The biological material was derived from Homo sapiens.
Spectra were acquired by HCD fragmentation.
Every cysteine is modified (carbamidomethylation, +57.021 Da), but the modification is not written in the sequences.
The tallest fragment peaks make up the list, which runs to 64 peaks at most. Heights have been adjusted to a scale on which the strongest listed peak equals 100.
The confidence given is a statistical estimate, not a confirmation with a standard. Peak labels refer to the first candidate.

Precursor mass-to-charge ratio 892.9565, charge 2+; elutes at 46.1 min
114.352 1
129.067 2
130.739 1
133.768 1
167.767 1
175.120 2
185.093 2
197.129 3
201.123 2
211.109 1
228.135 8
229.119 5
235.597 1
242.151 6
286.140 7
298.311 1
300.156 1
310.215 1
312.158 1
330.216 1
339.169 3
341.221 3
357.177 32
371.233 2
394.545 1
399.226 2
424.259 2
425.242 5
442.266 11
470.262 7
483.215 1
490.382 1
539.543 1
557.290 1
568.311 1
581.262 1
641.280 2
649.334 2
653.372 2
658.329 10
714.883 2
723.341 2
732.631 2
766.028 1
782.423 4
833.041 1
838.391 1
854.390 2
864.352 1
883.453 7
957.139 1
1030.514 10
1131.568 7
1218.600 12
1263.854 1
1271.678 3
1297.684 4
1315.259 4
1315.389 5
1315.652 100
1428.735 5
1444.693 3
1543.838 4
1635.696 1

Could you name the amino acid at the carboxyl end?
R (arginine).

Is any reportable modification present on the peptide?
No modification to report.

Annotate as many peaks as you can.
- y1, 175.120
- y7, 883.453
- y8, 1030.514
- y9, 1131.568
- y10, 1218.600
- y11, 1315.652
- y11^2, 658.329
- y12, 1428.735
- b2, 129.067
- b3, 242.151
- b4, 357.177
- b5, 470.262
- b4-18, 339.169
- a5, 442.266
- int. PS, 185.093
- int. LD-28, 201.123
- int. LD, 229.119
- int. GLD, 286.140
- int. GLDL, 399.226

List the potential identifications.
AGLDLPSTFTETTLYR
Confidence: 99%
Could also be: none in contention

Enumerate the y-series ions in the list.
y1, y7, y8, y9, y10, y11 and y12.

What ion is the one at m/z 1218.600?
It is y10 at m/z 1218.600: the last 10 residues (STFTETTLYR), charge 1+.

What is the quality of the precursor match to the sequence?
The deviation from the calculated m/z of 892.9569 is -0.4 ppm.

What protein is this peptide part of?
Thyroglobulin (TG, P01266), residues 263 to 278.